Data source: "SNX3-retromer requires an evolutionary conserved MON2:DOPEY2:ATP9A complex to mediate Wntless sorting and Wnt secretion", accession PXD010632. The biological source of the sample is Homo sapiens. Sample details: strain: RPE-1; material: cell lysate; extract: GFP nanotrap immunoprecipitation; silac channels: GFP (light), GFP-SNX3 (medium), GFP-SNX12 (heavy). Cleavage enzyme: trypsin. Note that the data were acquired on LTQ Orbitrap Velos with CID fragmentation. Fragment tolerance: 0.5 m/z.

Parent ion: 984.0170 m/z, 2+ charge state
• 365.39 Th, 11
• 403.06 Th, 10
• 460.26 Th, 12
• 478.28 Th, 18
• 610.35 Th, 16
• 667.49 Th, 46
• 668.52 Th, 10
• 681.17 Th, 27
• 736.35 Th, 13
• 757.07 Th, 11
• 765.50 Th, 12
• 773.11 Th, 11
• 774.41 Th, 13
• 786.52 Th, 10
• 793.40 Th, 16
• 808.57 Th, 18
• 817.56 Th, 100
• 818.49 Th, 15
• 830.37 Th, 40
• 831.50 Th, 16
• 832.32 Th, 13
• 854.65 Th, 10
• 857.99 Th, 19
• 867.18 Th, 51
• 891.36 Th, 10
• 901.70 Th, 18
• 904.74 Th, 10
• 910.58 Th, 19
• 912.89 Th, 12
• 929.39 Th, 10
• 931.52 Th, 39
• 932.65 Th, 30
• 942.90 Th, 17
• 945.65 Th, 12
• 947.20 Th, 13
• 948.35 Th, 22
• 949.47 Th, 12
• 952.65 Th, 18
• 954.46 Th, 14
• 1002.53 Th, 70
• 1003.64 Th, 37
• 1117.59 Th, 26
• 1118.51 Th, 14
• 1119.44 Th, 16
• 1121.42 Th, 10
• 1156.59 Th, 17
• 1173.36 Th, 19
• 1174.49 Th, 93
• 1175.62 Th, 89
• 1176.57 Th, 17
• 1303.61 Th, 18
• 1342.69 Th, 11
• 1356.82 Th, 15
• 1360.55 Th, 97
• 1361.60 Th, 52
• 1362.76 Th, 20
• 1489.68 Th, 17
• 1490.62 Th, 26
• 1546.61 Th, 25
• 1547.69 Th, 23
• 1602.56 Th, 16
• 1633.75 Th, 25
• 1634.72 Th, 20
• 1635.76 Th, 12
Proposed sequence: FSVSGEGEGDATYGK[Label:2H(4)]LTLK[Label:2H(4)], probability 0.99
PTMs: a SILAC label on K15 and a SILAC label on K19; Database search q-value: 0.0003; Protein: Green fluorescent protein (GFP, P42212); Location: 27-45; Species: Aequorea victoria; Neutral mass: 1966.019 Da; Stretches of unproven order: G5-E6, K15-L16, T17-K19
What each peak is: 365.39 (y3) | 610.35 (y5) | 667.49 (y6) | 830.37 (y7) | 931.52 (y8) | 1002.53 (y9) | 1117.59 (y10) | 1174.49 (y11) | 1303.61 (y12) | 1360.55 (y13) | 1546.61 (y15) | 1633.75 (y16) | 817.56 (y16++) | 867.18 (y17++) | 910.58 (y18++) | 793.40 (b8) | 1602.56 (b16) | 1156.59 (y11-H2O) | 1342.69 (y13-H2O) | 403.06 (b4-H2O) | 947.20 (b10-H2O) | 1119.44 (b12-H2O) | 460.26 (b5-H2O or y4-H2O) | 478.28 (y4 or b5) | 1489.68 (y14 or b15) | 668.52 (y6 iso1) | 831.50 (y7 iso1) | 1003.64 (y9 iso1) | 1118.51 (y10 iso1) | 1361.60 (y13 iso1) | 1547.69 (y15 iso1) | 1634.72 (y16 iso1)